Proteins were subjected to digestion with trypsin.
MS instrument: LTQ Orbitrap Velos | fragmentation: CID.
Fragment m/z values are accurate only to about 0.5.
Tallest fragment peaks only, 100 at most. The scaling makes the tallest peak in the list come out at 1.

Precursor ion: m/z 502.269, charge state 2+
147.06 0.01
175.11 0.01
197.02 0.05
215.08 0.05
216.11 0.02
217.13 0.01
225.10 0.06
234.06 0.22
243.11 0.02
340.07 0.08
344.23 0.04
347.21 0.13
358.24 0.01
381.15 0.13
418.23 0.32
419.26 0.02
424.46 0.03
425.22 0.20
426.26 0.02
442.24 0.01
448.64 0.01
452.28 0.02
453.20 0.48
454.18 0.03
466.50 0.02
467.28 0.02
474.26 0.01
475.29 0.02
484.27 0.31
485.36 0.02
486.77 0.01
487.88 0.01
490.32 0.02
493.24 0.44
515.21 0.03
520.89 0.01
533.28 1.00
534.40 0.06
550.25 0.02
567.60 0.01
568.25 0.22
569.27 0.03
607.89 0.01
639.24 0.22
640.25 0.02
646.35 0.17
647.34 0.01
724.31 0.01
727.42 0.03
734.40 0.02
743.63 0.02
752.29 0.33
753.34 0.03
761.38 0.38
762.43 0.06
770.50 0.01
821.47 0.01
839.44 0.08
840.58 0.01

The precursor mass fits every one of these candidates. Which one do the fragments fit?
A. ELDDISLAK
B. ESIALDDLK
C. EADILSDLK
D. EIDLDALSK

Final answer: D, EIDLDALSK. Matched b and y ions by option: 7 for A, 3 for B, 2 for C and 11 for D.

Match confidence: very high, 99%
Fragment ions: 215.08 (a2+), 225.10 (b2-H2O+), 234.06 (y2+), 243.11 (b2+), 340.07 (b3-H2O+), 347.21 (y3+), 381.15 (y7++), 418.23 (y4+), 419.26 (y4+ M+1), 453.20 (b4-H2O+), 454.18 (b4-H2O+ M+1), 493.24 (precursor-H2O++), 515.21 (y5-H2O+), 533.28 (y5+), 534.40 (y5+ M+1), 568.25 (b5-H2O+), 639.24 (b6-H2O+), 640.25 (b6-H2O+ M+1), 646.35 (y6+), 647.34 (y6+ M+1), 752.29 (b7-H2O+), 753.34 (b7-H2O+ M+1), 761.38 (y7+), 762.43 (y7+ M+1), 839.44 (b8-H2O+), 840.58 (b8-H2O+ M+1)